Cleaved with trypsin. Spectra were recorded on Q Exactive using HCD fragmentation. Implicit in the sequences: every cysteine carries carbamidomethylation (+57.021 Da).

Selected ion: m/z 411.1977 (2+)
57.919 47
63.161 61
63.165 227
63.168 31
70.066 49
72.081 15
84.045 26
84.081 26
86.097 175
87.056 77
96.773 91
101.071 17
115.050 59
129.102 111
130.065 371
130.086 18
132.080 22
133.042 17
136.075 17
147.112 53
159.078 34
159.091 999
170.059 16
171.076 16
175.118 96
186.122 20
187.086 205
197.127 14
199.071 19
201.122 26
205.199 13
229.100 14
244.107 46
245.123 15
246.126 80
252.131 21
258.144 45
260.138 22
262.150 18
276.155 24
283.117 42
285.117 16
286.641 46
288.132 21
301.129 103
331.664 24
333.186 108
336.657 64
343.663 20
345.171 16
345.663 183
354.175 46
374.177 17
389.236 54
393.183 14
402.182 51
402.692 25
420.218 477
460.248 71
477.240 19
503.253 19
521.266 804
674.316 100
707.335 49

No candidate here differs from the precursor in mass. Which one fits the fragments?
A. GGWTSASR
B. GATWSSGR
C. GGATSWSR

Option A, GGWTSASR.

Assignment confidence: high, 99%
Interpreted peaks:
ion	m/z
a(2)	87.056
b(2)	115.050
int(SA)	159.078
immonium W	159.091
y(1)	175.118
int(GW)	244.107
y(2)-17	245.123
y(5)-18^2+	252.131
int(WT-28)	260.138
y(2)	262.150
b(3)-18	283.117
int(WT)	288.132
b(3)	301.129
y(3)	333.186
y(6)-18^2+	345.171
y(6)-17^2+	345.663
y(6)^2+	354.175
y(7)-17^2+	374.177
y(4)	420.218
y(5)-18	503.253
y(5)	521.266
y(6)	707.335